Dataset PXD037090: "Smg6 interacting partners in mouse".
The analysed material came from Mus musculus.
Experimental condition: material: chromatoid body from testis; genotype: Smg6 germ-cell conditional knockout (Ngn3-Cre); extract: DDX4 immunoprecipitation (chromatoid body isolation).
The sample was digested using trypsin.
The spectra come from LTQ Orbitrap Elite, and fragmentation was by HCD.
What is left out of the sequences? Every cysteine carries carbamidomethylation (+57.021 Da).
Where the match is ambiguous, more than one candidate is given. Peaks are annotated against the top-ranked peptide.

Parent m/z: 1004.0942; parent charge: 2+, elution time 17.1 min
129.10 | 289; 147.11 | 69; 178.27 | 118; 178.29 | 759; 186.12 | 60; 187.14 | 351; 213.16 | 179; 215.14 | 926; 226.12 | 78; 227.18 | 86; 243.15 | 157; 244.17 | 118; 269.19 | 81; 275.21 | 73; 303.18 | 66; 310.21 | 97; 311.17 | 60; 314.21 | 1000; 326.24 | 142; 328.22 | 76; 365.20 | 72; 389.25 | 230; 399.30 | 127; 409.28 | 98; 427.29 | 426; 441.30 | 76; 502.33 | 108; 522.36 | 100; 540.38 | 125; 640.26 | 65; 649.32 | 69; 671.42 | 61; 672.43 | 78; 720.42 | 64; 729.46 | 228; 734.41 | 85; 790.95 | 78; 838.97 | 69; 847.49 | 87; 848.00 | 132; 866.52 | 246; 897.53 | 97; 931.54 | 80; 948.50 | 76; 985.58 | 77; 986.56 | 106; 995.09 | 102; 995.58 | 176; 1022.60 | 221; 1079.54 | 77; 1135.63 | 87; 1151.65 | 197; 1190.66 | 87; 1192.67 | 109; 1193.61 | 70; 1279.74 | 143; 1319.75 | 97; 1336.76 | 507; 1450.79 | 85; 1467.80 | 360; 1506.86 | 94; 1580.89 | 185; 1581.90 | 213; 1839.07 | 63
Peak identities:
- y1, 147.11
- y2, 275.21
- y3, 389.25
- y4, 502.33
- y6, 672.43
- y7, 729.46
- y8, 866.52
- y10, 1022.60
- y11, 1151.65
- y12, 1279.74
- y13, 1336.76
- y14, 1467.80
- y14(2+), 734.41
- y15, 1580.89
- y15(2+), 790.95
- y16(2+), 847.49
- b2, 215.14
- b3, 314.21
- b4, 427.29
- b5, 540.38
- b6, 671.42
- b9, 985.58
- y1-18, 129.10
- y13-17, 1319.75
- y14-17, 1450.79
- y16-17(2+), 838.97
- b4-18, 409.28
- b5-18, 522.36
- a2, 187.14
- parent-18(2+), 995.09
- parent-17(2+), 995.58
- internal GK, 186.12
- internal LV, 213.16
- internal LL, 227.18
- internal NK, 243.15
- internal LVL, 326.24
- y15 iso1, 1581.90
Peptide: TLVLLMGKEGVHGGLINKK
Certainty: very strong
Modified residues: none | Mass error: +1.4 ppm | Matched intensity: 72% | Bonds covered: 15 of 18 | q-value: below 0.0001 | Protein match: Profilin-1 (Pfn1, P62962) | Residues whose order the peaks leave open: T1-L2, G10-V11, G14-L15